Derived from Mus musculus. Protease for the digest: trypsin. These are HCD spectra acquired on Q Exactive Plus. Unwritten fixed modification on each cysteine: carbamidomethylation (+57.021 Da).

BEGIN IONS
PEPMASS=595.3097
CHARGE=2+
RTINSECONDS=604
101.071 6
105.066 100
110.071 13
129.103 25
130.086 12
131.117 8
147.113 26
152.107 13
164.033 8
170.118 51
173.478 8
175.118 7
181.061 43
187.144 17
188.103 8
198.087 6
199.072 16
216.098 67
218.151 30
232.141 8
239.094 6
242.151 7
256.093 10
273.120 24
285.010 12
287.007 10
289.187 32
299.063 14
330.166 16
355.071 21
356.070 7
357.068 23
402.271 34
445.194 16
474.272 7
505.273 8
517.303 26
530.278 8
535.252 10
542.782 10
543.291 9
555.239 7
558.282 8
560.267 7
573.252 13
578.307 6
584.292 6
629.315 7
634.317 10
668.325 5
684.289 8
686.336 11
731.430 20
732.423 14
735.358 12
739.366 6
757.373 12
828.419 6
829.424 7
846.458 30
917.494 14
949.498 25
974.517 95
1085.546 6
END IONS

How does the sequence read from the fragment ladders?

Charge 2+ and m/z 595.3097 put the neutral mass of the precursor at 1188.605 Da.

y fragments, read from the C-terminus, starting with one water and one proton (19.018):
y1 147.113: +128.095 = K
y2 218.151: +71.038 = A
y3 289.187: +71.036 = A
y4 402.271: +113.084 = L/I
y5 517.303: +115.032 = D
y 731.430: +214.127 = a gap consistent with L/I + T
y 846.458: +115.028 = D
y 917.494: +71.036 = A
y 974.517: +57.023 = G
How far from the last y ion to MH+? 215.10 = a gap consistent with N + T, or Q + S

The b-ion series, read from the N-terminus, with a start of 1.007 (one proton):
b2 216.098: +215.091 = a gap consistent with N + T, or Q + S
b3 273.120: +57.022 = G

Result: (215.091 Da)GAD(214.127 Da)DLAAK, incomplete where a mass is shown. Each L may be isoleucine.

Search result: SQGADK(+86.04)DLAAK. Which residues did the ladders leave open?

SQ weighs 215.091, for the gap of 215.091.
K(+86.04) weighs 214.132, for the gap of 214.127.
Its calculated mass is 1188.599 Da, and the precursor gives 1188.605.

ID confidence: 0.90
Ions assigned: 147.113 is y1+; 218.151 is y2+; 289.187 is y3+; 402.271 is y4+; 517.303 is y5+; 731.430 is y6+; 846.458 is y7+; 917.494 is y8+; 974.517 is y9+; 216.098 is b2+; 273.120 is b3+; 129.103 is y1-H2O+; 130.086 is y1-NH3+; 829.424 is y7-NH3+; 1085.546 is y10-NH3+; 542.782 is y10-H2O++; 198.087 is b2-H2O+; 199.072 is b2-NH3+; 256.093 is b3-NH3+; 188.103 is a2+; 330.166 is internal DK(+86.04); 445.194 is internal DK(+86.04)D; 558.282 is internal DK(+86.04)DL; 101.071 is immonium Q